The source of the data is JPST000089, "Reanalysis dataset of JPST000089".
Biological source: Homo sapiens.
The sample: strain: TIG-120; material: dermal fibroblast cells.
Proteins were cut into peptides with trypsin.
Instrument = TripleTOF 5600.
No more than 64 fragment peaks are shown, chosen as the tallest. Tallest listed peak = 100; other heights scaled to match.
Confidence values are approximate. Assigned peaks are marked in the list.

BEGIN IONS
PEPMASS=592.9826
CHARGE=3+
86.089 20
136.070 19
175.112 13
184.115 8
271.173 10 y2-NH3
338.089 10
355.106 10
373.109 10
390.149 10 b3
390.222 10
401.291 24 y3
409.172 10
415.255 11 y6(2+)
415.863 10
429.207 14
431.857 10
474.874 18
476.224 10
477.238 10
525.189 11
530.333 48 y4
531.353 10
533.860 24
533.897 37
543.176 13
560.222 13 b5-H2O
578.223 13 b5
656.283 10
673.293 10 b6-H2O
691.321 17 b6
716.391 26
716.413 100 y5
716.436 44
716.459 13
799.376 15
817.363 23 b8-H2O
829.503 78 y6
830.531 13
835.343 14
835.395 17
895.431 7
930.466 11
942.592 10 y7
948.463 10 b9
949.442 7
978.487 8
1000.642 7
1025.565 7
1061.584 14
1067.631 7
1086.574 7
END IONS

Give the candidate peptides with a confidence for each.
QTC[Carbamidomethyl]STLSGLLWELIR (confidence 99%)

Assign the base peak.
The peak at m/z 716.413 belongs to y5, i.e. the last 5 residues (WELIR), charge 1+.

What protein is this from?
Argininosuccinate lyase (ASL, P04424), residues 127 to 141.

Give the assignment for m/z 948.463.
The identity of the m/z 948.463 peak is b9: the first 9 residues (QTCSTLSGL), charge 1+.